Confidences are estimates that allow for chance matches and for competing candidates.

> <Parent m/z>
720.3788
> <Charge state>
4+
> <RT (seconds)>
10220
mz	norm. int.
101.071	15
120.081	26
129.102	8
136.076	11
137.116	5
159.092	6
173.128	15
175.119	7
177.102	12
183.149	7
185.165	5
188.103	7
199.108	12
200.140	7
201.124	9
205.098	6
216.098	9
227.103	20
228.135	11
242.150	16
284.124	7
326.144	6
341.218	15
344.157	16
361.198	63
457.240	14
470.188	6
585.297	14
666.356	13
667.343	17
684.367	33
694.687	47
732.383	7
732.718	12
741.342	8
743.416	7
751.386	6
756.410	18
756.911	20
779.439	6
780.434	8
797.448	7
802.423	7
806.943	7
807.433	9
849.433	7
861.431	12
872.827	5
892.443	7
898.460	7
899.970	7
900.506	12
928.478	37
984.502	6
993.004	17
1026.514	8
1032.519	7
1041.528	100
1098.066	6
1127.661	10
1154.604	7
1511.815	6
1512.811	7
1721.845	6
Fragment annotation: y1 175.119; y2 361.198; y5 751.386; y6 898.460; y7 1026.514; y8 1154.604; y11 1511.815; y11++ 756.410; y14++ 899.970; y15++ 928.478; y16++ 993.004; y17++ 1041.528; y17+++ 694.687; y18++ 1098.066; y18+++ 732.383; b2 216.098; b3 344.157; b4 457.240; b5 585.297; b6 684.367; b7 797.448; y17-H2O++ 1032.519; b3-H2O 326.144; b6-H2O 666.356; b6-NH3 667.343; b7-H2O 779.439; a2 188.103; TP internal 199.108; QV-CO internal 200.140; PE internal 227.103; QV internal 228.135; QI internal 242.150; PEG internal 284.124; IQV internal 341.218; PEGGE internal 470.188; imm Q 101.071; imm F 120.081; imm W 159.092; y18+++ isotope 732.718; y11++ isotope 756.911; y11 isotope 1512.811
First choice: NTQIQVLPEGGETPIFKQFFKDWR, probability 0.99
Modified residues: none
Error: +1.6 ppm
Share of listed intensity explained: 78%
Bonds covered: 16 of 23
Observed mass: 2877.486 Da

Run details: The analysed material came from Homo sapiens. Proteolytic enzyme: trypsin. Spectra were acquired by HCD fragmentation.